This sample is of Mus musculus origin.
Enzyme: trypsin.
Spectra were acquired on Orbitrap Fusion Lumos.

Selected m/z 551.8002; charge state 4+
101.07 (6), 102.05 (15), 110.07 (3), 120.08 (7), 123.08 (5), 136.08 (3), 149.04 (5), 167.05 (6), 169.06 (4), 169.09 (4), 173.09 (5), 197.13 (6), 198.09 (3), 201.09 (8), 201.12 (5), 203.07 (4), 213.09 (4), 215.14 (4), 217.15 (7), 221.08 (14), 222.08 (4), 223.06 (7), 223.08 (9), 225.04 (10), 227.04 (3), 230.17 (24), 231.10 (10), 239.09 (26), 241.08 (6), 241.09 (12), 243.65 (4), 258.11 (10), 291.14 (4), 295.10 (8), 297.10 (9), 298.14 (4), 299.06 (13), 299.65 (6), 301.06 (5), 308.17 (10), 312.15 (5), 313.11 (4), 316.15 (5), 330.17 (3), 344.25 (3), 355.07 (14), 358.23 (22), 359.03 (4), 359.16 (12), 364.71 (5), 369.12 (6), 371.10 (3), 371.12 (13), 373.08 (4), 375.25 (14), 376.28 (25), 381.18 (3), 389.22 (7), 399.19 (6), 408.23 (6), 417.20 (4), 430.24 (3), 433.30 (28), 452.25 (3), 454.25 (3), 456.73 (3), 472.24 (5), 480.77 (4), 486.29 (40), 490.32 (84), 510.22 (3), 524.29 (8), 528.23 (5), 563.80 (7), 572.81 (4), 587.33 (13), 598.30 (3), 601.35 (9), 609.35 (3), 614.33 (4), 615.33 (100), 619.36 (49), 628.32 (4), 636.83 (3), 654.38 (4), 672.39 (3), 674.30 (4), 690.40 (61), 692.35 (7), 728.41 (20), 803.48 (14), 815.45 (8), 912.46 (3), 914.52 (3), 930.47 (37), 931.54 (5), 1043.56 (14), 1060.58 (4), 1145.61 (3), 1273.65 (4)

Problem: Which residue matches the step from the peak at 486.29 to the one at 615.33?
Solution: Gap: 129.04 | Match: glutamate (E) | Residue mass: 129.04

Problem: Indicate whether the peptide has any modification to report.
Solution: Yes, this peptide carries a TMT 6/10/11-plex tag on the N-terminus and a TMT 6/10/11-plex tag on K16.

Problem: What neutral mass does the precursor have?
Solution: Taking the proton mass 1.00728 off the m/z and then multiplying by 4 gives 2203.172 Da.

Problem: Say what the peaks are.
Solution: [(376.28, "y_1"), (433.30, "y_2"), (217.15, "y_2++"), (490.32, "y_3"), (619.36, "y_4"), (690.40, "y_5"), (803.48, "y_6"), (931.54, "y_7"), (1060.58, "y_8"), (358.23, "b_1"), (486.29, "b_2"), (615.33, "b_3"), (728.41, "b_4"), (815.45, "b_5"), (930.47, "b_6"), (1043.56, "b_7"), (1273.65, "b_9"), (601.35, "y_4-H2O"), (672.39, "y_5-H2O"), (914.52, "y_7-NH3"), (572.81, "y_9-NH3++"), (598.30, "b_3-NH3"), (912.46, "b_6-H2O"), (587.33, "a_3"), (173.09, "int AE-CO"), (197.13, "int LT-H2O"), (201.09, "int AE"), (201.12, "int IS"), (203.07, "int SD"), (213.09, "int TE-H2O"), (215.14, "int LT"), (231.10, "int TE"), (258.11, "int QE"), (298.14, "int ISD-H2O"), (312.15, "int EIS-H2O"), (316.15, "int ISD"), (330.17, "int EIS"), (359.16, "int TEQ"), (417.20, "int SDLT"), (472.24, "int LTEQ"), (101.07, "imm(Q)"), (102.05, "imm(E)"), (230.17, "intact tag")]

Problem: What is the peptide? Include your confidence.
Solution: (tmt)-QQEISDLTEQIAEGGK(tmt) (99%)